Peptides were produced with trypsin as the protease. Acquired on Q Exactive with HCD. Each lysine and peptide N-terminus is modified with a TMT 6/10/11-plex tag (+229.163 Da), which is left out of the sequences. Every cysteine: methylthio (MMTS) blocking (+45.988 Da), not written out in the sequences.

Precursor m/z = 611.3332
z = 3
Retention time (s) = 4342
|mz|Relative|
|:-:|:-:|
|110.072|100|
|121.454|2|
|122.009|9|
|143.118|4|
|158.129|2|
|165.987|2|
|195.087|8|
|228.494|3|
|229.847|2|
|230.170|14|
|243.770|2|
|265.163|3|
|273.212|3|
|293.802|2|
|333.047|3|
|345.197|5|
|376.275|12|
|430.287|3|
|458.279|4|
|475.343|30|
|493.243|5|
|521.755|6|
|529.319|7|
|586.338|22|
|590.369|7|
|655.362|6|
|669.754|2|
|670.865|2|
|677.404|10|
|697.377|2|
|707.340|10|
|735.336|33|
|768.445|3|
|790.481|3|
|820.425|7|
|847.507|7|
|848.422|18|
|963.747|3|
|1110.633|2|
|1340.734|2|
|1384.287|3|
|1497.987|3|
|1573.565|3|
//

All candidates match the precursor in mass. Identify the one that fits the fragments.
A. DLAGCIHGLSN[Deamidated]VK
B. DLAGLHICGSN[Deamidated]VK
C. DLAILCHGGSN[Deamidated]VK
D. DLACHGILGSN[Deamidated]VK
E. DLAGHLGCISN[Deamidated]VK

Best fit: A
b and y ions matched to peaks: 14 for A, 8 for B, 7 for C, 9 for D and 10 for E.

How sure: very strong
Peak identities: y1 = 376.28, y2 = 475.34, y3 = 590.37, y4 = 677.40, y5 = 790.48, y6 = 847.51, b1 = 345.20, b2 = 458.28, b3 = 529.32, b4 = 586.34, b5 = 735.34, b6 = 848.42, b7(2+) = 493.24, b8(2+) = 521.76, a2 = 430.29, a5 = 707.34, a6 = 820.43, HG internal = 195.09, imm. H = 110.07, cleaved tag = 230.17